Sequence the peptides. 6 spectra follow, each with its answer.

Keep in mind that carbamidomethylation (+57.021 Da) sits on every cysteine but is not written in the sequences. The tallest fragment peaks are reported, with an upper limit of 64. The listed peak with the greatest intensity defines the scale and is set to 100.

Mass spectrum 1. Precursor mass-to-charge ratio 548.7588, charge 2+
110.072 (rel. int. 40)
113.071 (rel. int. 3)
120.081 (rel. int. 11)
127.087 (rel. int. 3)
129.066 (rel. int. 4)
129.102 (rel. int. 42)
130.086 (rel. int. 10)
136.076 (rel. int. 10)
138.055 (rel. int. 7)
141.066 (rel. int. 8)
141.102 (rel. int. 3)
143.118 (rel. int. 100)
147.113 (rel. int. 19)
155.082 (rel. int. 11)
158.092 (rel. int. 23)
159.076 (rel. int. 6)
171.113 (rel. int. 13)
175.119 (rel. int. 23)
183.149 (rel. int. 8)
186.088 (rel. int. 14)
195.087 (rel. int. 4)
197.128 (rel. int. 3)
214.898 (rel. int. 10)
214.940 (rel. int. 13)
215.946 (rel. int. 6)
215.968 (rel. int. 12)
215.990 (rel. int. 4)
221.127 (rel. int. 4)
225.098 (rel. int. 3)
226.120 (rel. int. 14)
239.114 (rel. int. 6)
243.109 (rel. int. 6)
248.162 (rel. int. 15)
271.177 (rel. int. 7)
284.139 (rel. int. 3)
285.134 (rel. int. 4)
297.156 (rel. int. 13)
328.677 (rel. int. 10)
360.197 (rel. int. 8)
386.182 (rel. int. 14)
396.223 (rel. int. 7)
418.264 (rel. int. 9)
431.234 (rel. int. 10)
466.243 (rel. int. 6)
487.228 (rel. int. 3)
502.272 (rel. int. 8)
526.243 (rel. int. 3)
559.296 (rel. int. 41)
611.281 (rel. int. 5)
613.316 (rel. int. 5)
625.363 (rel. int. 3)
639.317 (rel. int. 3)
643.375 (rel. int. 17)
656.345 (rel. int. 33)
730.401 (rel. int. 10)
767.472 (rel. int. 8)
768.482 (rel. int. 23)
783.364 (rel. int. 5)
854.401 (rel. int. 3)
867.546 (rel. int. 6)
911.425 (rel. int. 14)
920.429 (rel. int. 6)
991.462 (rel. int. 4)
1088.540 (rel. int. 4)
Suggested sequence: NAGATAMFGEK, 90%
Monoisotopic mass: 1095.5019 Da
Neutral mass: 1095.503 Da
Annotated peaks: y1-H2O = 129.102, a2 = 158.092, y1 = 147.113, b2 = 186.088, y9 = 911.425, imm(F) = 120.081, y1-NH3 = 130.086, b3 = 243.109, y7 = 783.364, y5 = 611.281, y8 = 854.401, b3-H2O = 225.098

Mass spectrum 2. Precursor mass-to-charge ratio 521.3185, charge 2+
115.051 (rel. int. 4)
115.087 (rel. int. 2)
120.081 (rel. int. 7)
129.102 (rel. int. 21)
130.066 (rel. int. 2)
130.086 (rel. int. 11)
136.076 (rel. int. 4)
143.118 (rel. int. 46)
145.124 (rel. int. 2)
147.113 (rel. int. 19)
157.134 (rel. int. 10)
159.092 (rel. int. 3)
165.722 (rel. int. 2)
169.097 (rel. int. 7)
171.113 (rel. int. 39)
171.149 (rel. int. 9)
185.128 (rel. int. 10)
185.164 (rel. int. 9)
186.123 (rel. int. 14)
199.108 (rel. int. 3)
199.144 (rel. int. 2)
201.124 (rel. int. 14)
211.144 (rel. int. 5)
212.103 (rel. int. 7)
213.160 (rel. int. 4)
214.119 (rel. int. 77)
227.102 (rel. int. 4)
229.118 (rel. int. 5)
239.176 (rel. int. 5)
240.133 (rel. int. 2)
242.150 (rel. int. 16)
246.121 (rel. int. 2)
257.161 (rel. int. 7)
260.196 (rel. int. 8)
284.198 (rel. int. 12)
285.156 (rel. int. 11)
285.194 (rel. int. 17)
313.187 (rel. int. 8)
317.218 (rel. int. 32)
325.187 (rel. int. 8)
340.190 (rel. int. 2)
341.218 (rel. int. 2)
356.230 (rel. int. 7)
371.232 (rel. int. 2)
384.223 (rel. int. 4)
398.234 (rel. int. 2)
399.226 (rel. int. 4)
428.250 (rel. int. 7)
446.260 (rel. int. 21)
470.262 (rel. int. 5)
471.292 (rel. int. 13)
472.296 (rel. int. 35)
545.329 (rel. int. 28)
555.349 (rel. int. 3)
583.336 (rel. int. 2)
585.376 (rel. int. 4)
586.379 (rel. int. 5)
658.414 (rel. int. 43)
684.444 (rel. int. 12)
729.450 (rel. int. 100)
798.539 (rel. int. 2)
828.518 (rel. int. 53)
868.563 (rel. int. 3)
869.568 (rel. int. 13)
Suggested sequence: GGVVALVEGLK, 99%
Monoisotopic mass: 1040.6230 Da
Neutral mass: 1040.622 Da
Annotated peaks: y7 = 729.450, b3 = 214.119, y8 = 828.518, internal-VA-CO = 143.118, y6 = 658.414, internal-VA = 171.113, y3 = 317.218, y5 = 545.329, y1-H2O = 129.102, y4 = 446.260, y1 = 147.113, a4 = 285.194, internal-VE-CO = 201.124, a3 = 186.123, internal-VAL = 284.198, y1-NH3 = 130.086, internal-AL-CO = 157.134, internal-AL = 185.128, internal-LV-CO = 185.164, internal-VV-CO = 171.149, y2 = 260.196, b4 = 313.187, a5 = 356.230, y4-H2O = 428.250, internal-VE = 229.118, b5 = 384.223, internal-LVEG = 399.226, b2 = 115.051, internal-LV = 213.160, internal-VV = 199.144

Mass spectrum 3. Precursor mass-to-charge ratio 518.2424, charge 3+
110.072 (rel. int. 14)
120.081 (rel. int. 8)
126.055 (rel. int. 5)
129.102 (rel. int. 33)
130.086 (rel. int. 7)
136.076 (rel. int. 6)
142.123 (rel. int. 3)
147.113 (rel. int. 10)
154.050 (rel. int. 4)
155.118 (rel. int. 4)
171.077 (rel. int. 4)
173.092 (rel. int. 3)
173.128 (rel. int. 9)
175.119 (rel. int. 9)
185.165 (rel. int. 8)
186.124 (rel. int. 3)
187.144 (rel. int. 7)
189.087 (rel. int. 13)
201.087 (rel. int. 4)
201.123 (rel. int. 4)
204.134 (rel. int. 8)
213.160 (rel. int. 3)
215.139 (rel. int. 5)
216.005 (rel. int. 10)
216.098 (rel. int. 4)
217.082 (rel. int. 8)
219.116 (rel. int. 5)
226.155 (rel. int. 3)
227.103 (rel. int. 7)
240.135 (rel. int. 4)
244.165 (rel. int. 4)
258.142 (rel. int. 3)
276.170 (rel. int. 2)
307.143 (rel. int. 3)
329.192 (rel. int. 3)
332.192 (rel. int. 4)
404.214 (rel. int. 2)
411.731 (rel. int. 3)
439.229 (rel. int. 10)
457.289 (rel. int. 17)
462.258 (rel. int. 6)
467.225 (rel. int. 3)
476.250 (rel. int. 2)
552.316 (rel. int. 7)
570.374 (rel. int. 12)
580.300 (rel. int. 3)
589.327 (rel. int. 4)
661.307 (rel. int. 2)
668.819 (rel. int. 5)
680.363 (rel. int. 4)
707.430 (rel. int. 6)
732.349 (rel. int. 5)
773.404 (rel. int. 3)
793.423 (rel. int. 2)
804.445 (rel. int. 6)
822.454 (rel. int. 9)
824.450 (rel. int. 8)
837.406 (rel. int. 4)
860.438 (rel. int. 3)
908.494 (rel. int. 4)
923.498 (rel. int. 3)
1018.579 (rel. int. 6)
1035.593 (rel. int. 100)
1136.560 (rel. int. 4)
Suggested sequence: SEAEFEKAEQAGEK, 90%
Monoisotopic mass: 1551.7053 Da
Neutral mass: 1551.705 Da
Annotated peaks: y1-H2O = 129.102, a2 = 189.087, y1 = 147.113, imm(F) = 120.081, b2 = 217.082, y1-NH3 = 130.086, y7 = 732.349, y12²⁺ = 668.819, y10 = 1136.560, y8 = 860.438, y2-H2O = 258.142, y4 = 404.214, y6 = 661.307

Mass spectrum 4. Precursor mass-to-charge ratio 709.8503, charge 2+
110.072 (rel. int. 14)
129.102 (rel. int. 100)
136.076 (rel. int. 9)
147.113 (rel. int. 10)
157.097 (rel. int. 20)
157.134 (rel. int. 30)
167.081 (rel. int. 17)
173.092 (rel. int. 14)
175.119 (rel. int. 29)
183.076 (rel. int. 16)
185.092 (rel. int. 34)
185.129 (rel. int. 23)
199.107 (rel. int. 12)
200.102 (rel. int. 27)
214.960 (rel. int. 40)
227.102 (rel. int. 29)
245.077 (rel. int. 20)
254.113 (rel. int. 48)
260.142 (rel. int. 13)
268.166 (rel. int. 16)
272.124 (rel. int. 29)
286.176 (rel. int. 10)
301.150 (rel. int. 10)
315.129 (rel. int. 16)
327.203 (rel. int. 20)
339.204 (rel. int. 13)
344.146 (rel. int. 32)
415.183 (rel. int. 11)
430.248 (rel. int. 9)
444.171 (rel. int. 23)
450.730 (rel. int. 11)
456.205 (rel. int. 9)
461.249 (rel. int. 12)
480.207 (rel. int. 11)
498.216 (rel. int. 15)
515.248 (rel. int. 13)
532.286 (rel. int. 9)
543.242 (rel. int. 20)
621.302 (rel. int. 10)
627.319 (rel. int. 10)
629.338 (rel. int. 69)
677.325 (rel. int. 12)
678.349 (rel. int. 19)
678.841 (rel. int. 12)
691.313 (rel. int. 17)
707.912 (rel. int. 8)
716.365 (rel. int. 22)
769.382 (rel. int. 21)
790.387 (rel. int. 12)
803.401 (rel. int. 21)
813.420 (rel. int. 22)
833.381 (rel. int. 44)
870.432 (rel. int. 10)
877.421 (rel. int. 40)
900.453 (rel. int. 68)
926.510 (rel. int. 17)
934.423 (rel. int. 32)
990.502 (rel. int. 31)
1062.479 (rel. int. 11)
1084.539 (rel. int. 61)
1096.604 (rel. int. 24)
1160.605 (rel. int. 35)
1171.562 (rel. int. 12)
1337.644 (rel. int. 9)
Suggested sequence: AITAQTPDIM[+15.9949]GER, 99%
Monoisotopic mass: 1417.6871 Da
Neutral mass: 1417.686 Da
Annotated peaks: y7 = 833.381, y8 = 934.423, a2 = 157.134, y1 = 175.119, b2 = 185.129, y7-CH4SO = 769.382, b3-H2O = 268.166, b4-H2O = 339.204, y9 = 1062.479, b3 = 286.176, y5 = 621.302, y8-CH4SO = 870.432

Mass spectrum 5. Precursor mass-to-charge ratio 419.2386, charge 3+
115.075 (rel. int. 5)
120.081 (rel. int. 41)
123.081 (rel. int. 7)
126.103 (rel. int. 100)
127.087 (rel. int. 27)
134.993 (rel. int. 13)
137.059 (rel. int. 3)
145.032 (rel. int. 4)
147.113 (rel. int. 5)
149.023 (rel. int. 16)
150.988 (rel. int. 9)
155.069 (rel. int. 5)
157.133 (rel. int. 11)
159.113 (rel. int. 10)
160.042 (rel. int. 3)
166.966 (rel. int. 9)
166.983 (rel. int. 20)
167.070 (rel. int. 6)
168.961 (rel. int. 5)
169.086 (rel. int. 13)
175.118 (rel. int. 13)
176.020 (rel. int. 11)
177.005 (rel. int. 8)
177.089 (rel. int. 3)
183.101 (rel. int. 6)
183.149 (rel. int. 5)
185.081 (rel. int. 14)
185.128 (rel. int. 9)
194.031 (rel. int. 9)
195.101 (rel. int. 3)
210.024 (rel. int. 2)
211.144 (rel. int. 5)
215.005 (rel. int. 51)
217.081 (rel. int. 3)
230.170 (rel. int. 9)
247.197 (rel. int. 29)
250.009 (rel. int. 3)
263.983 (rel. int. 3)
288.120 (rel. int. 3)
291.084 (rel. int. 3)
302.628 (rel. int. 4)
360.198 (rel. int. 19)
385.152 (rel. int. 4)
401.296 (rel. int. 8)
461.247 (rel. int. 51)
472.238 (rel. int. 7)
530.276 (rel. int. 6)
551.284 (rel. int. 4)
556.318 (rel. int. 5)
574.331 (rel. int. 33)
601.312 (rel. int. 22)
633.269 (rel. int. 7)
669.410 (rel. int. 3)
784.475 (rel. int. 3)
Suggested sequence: LAADTPLLTGQR, 99%
Monoisotopic mass: 1254.6932 Da
Neutral mass: 1254.694 Da
Annotated peaks: y4 = 461.247, y5 = 574.331, y3 = 360.198, y1 = 175.118, a2 = 157.133, b2 = 185.128, b5 = 472.238, y5-H2O = 556.318, b6-H2O = 551.284, y6-H2O = 669.410, y7 = 784.475, internal-ADT = 288.120

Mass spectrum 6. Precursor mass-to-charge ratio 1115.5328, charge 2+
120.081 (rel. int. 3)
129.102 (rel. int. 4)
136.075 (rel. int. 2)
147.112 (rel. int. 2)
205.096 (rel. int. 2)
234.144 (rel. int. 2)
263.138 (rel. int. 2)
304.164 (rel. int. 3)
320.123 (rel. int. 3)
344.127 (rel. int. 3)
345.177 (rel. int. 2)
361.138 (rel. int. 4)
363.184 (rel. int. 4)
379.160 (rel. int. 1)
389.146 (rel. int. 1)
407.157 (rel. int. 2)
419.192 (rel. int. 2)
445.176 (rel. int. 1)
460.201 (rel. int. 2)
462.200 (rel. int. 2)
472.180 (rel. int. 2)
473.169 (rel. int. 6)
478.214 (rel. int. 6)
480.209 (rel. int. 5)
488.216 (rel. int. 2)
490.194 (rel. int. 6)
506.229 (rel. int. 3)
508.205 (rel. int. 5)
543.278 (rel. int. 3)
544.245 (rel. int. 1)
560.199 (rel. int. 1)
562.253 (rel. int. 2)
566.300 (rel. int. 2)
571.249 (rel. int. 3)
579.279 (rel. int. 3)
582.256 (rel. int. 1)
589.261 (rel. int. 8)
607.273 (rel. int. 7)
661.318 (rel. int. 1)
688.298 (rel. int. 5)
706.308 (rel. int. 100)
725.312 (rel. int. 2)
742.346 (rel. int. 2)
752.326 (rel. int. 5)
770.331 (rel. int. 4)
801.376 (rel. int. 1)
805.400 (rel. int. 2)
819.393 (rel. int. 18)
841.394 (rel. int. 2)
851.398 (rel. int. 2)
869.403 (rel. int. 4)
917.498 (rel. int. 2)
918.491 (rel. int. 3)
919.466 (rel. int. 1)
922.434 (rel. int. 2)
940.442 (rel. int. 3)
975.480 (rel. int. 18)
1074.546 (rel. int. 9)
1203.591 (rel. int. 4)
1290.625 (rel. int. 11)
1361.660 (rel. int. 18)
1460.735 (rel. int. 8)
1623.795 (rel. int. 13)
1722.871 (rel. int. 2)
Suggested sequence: TSDGFVYVASEVGVIPMDESK, 99%
Monoisotopic mass: 2229.0511 Da
Neutral mass: 2229.051 Da
Annotated peaks: y6 = 706.308, y7 = 819.393, y9 = 975.480, y13 = 1361.660, y15 = 1623.795, y12 = 1290.625, y10 = 1074.546, b6-H2O = 589.261, y14 = 1460.735, b6 = 607.273, y4 = 478.214, b5-H2O = 490.194, internal-PMDE = 473.169, b5 = 508.205, y6-H2O = 688.298, a5 = 480.209, b7-H2O = 752.326, y1-H2O = 129.102, y3 = 363.184, b7 = 770.331, b4 = 361.138, y11 = 1203.591, b8 = 869.403, internal-GFV = 304.164, a6 = 579.279, imm(F) = 120.081, internal-DGF = 320.123, internal-PMD = 344.127, b9 = 940.442, y3-H2O = 345.177, y2 = 234.144, b9-H2O = 922.434, y4-H2O = 460.201, internal-GF = 205.096, internal-SDGF = 407.157, internal-DGFV = 419.192, a7 = 742.346, internal-VY = 263.138, imm(Y) = 136.075, b8-H2O = 851.398, y16 = 1722.871, y1 = 147.112, internal-PMDES = 560.199, y7-H2O = 801.376

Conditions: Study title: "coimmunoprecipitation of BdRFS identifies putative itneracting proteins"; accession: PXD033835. The biological material was derived from Brachypodium distachyon. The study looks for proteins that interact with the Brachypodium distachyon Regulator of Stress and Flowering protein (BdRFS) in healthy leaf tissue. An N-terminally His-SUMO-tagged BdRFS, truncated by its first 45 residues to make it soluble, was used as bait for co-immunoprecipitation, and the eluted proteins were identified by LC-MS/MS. The proteins had been digested by trypsin. The experiment used Q Exactive HF as its mass spectrometer. Multiply charged fragments may be listed at their singly charged m/z, since the data were charge-deconvoluted.